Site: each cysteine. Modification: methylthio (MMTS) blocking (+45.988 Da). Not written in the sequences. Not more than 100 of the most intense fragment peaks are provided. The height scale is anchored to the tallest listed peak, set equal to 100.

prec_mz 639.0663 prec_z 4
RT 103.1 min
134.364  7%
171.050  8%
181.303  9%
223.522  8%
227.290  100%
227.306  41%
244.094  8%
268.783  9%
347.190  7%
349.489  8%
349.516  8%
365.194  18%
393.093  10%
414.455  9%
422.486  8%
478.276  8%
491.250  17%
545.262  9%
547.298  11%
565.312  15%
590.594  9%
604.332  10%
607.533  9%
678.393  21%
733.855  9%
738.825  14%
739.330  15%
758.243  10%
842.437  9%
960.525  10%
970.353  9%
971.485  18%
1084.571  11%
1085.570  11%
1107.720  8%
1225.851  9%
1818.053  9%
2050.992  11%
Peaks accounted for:
ion	m/z
y(3)	347.190
y(5)	491.250
y(6)	604.332
y(8)	842.437
y(9)	971.485
y(10)	1084.571
y(13)++	738.825
b(3)	365.194
b(4)	478.276
b(5)	565.312
b(6)	678.393
b(5)-H2O	547.298
b(9)-H2O	960.525
int CNE	393.093
y(13)++ 13C	739.330
y(10) 13C	1085.570
Sequence: LNHLSLVSNVCNELETHLGSAEK (99%)
Mods: only the fixed ones
Error: -0.1 ppm
Intensity explained: 39%
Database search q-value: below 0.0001
Measured neutral mass: 2552.236 Da
Residues the ladder does not order: L1-H3, V7-V10, C11-E13, T16-H17, G19-S20, A21-K23

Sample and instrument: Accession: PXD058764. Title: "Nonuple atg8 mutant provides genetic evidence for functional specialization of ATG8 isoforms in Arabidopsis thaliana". Biological source: Arabidopsis thaliana. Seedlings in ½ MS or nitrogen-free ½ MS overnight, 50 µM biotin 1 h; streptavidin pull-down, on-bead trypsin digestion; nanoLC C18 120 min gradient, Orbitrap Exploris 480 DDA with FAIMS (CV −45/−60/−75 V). The sample: strain: Col-0; material: seedlings, 7-day-old; extract: streptavidin pull-down of biotinylated proteins, on-bead trypsin digest. Protein digestion was performed with trypsin. Instrument: Orbitrap Exploris 480 (fragmentation by HCD).